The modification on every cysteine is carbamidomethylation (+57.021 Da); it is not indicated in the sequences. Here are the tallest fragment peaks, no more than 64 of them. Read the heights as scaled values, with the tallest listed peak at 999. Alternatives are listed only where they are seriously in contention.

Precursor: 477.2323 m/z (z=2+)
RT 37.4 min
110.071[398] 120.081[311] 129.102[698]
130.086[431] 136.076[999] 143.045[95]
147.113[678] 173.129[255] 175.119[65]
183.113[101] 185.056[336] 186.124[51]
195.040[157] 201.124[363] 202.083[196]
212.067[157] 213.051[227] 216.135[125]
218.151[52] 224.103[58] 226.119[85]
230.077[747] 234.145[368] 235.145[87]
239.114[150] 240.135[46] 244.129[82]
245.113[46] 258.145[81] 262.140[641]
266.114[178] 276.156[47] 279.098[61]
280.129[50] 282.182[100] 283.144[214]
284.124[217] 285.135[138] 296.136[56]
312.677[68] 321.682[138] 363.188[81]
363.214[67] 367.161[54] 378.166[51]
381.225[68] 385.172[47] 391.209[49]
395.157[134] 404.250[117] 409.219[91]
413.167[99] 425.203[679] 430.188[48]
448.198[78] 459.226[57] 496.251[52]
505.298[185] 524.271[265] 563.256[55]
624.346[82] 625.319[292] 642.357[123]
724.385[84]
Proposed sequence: DNVTVYDK (confidence 99%)
Chemical formula: C41H64N10O16
Calculated mass: 952.4502 Da
Precursor mass error: -0.1 ppm
Explained intensity: 59%
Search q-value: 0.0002
Protein: Glutamine--fructose-6-phosphate aminotransferase [isomerizing] (glmS, Q8RG65)
Observed mass: 952.450 Da
Order taken from the database: D1-N2
Assigned peaks:
110.071[398] [?] 120.081[311] [?] 129.102[698] [y1-H2O]
130.086[431] [y1-NH3] 136.076[999] [imm(Y)] 143.045[95] [?]
147.113[678] [y1] 173.129[255] [internal VT-CO] 175.119[65] [?]
183.113[101] [internal VT-H2O] 185.056[336] [?] 186.124[51] [?]
195.040[157] [?] 201.124[363] [internal VT] 202.083[196] [a2]
212.067[157] [b2-H2O] 213.051[227] [b2-NH3] 216.135[125] [?]
218.151[52] [?] 224.103[58] [?] 226.119[85] [?]
230.077[747] [b2] 234.145[368] [?] 235.145[87] [?]
239.114[150] [?] 240.135[46] [?] 244.129[82] [y2-H2O]
245.113[46] [y2-NH3] 258.145[81] [?] 262.140[641] [y2]
266.114[178] [?] 276.156[47] [?] 279.098[61] [internal YD]
280.129[50] [?] 282.182[100] [?] 283.144[214] [?]
284.124[217] [?] 285.135[138] [?] 296.136[56] [?]
312.677[68] [?] 321.682[138] [?] 363.188[81] [?]
363.214[67] [?] 367.161[54] [?] 378.166[51] [internal VYD]
381.225[68] [?] 385.172[47] [?] 391.209[49] [?]
395.157[134] [?] 404.250[117] [?] 409.219[91] [?]
413.167[99] [b4-NH3] 425.203[679] [y3] 430.188[48] [?]
448.198[78] [?] 459.226[57] [?] 496.251[52] [?]
505.298[185] [?] 524.271[265] [y4] 563.256[55] [?]
624.346[82] [?] 625.319[292] [y5] 642.357[123] [?]
724.385[84] [y6]

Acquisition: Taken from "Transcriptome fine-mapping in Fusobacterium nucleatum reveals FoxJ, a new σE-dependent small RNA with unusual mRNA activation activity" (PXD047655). The sample was obtained from Fusobacterium nucleatum subsp. nucleatum ATCC 23726. Proteins were proteolysed with trypsin. The measurements used Orbitrap Fusion as the mass spectrometer and HCD for fragmentation.